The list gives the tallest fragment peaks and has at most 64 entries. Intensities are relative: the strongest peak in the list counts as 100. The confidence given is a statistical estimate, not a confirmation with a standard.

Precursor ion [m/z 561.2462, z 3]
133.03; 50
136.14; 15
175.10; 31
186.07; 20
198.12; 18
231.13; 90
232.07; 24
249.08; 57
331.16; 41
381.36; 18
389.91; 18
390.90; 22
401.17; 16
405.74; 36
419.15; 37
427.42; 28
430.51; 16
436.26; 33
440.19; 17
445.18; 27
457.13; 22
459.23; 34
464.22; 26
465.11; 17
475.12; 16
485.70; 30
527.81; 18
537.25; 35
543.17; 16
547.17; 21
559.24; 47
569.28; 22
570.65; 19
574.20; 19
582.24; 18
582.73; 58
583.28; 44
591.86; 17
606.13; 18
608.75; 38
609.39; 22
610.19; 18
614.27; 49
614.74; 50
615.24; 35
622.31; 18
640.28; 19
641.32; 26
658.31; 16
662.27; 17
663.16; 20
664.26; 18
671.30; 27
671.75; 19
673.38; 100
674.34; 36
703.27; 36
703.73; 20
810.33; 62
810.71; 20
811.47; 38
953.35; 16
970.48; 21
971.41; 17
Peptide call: EFC(cam)QM(ox)C(cam)HLTQGVR, probability 0.99
Elemental formula: C68H108N22O22S3
Precursor mass error: -0.2 ppm
Intensity explained: 31%
Backbone bonds with an ion: 8 of 12
Taxon: Trichodesmium erythraeum
Precursor neutral mass: 1680.717 Da
Order not fixed by the main ion series: E1-F2, C3-Q4, L8-T9, G11-V12
Interpreted peaks:
175.10	y1 +R
331.16	y3 +GV
459.23	y4 +Q
673.38	y6 +LT
810.33	y7 +H
405.74	y7++
970.48	y8 +C(cam)
485.70	y8++
559.24	y9++ +M(ox)
703.27	y11++ +C(cam)Q
419.15	b3-H2O
547.17	b4-H2O
249.08	a2
674.34	y6 iso1

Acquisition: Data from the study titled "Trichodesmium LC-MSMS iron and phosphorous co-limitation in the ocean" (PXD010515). The sample analysed here came from Trichodesmium erythraeum IMS101. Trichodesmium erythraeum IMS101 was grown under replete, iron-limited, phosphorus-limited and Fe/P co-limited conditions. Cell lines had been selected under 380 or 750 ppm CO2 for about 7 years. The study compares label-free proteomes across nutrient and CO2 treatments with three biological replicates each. Conditions of this sample: strain: IMS101. Protein cleavage by trypsin. For these measurements the instrument was Orbitrap Fusion. Expect fragment mass errors of up to 0.5 m/z.